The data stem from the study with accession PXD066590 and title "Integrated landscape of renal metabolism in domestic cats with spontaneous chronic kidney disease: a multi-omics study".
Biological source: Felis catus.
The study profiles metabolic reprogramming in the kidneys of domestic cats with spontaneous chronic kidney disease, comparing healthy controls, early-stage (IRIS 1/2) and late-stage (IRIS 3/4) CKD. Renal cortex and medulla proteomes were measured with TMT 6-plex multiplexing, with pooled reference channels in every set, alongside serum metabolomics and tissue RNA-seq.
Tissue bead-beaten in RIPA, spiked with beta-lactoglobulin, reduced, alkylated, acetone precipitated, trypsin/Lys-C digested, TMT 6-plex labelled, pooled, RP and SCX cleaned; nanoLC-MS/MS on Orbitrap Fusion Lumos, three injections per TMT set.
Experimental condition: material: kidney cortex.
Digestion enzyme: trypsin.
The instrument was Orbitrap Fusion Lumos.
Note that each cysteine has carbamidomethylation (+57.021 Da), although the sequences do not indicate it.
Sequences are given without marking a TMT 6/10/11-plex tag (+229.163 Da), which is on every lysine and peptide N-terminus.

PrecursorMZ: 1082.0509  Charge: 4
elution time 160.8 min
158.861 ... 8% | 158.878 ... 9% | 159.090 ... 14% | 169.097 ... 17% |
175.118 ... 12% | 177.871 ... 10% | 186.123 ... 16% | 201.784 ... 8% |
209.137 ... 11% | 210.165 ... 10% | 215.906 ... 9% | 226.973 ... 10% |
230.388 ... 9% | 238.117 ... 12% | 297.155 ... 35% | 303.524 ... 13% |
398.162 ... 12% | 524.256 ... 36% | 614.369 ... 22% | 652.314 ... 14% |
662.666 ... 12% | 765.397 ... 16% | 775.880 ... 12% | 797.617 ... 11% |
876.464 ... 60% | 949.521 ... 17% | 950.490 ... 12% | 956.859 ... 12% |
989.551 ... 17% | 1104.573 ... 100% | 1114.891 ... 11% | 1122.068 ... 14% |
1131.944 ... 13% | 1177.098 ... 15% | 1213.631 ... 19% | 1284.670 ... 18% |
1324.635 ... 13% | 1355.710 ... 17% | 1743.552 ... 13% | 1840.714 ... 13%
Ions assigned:
  175.118 y1
  524.256 y4
  652.314 y5
  765.397 y6
  949.521 y8
  1213.631 y10
  1284.670 y11
  1355.710 y12
  614.369 b4
  876.464 b6
  989.551 b7
  1104.573 b8
  169.097 int PA
  297.155 int PAQ
  159.090 imm. W
Rank 1: ALEAFDLDPAQWGVNVQPYSGSPANLAAYTALLQPHDR - very likely, 90%
Molecular formula: C193[13C]4H295N50[15N]O59
Monoisotopic mass: 4324.1756 Da
Intensity explained: 59%
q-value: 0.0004
Source protein: Serine hydroxymethyltransferase (SHMT2, A0ABI7YGU1)
Residues: 451-488
Measured neutral mass: 4324.174 Da
Residues whose order the peaks leave open: A1-A4, F5-D6, P9-L26, Y29-T30, A31-L32, P35-D37